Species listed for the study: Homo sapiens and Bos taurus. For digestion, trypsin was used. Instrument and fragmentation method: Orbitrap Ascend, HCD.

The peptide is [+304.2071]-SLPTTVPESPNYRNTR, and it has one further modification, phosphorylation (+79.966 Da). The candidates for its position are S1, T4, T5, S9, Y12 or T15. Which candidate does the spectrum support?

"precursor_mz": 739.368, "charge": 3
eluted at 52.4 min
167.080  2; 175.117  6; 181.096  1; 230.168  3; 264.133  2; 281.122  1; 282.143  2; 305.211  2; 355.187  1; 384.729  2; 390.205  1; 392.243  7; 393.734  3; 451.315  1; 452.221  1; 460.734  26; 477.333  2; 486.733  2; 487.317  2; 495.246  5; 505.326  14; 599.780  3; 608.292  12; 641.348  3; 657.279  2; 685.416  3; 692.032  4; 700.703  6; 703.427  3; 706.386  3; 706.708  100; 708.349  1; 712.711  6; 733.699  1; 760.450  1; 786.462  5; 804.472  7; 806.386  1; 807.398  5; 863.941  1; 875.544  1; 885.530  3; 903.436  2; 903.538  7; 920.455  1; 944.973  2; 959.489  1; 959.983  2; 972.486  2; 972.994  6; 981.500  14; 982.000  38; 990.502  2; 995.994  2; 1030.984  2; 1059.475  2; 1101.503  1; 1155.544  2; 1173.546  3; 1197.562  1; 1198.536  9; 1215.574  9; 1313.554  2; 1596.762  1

Ion(s) y5++ at 355.187, y7++ at 460.734 and y7 at 920.455: match for S9, no match for Y12. y10++ at 657.279, b5 at 804.472 and b6 at 903.538: consistent with S9, not with T5. Evidence: b4 at 703.427, b5 at 804.472 and b6 at 903.538. Fits S9. Does not fit T4. The site is S9: [+304.2071]-SLPTTVPES[+79.9663]PNYRNTR.

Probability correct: 99%
Marked peaks: y1 (175.12), tag ion (305.21), y5++ (355.19), y3 (390.21), b1 (392.24), y7-NH3++ (452.22), y7++ (460.73), a2 (477.33), b2-H2O (487.32), y8-H3PO4++ (495.25), b2 (505.33), y10-H3PO4++ (608.29), y10++ (657.28), b4-H2O (685.42), b4 (703.43), p-H3PO4+++ (706.71), y12-H3PO4++ (708.35), b5-H2O (786.46), b5 (804.47), y6-NH3 (806.39), y14-H3PO4++ (807.40), y15-H3PO4++ (863.94), a6 (875.54), b6-H2O (885.53), y7-NH3 (903.44), b6 (903.54), y7 (920.46), y10-H3PO4 (1215.57), y10 (1313.55)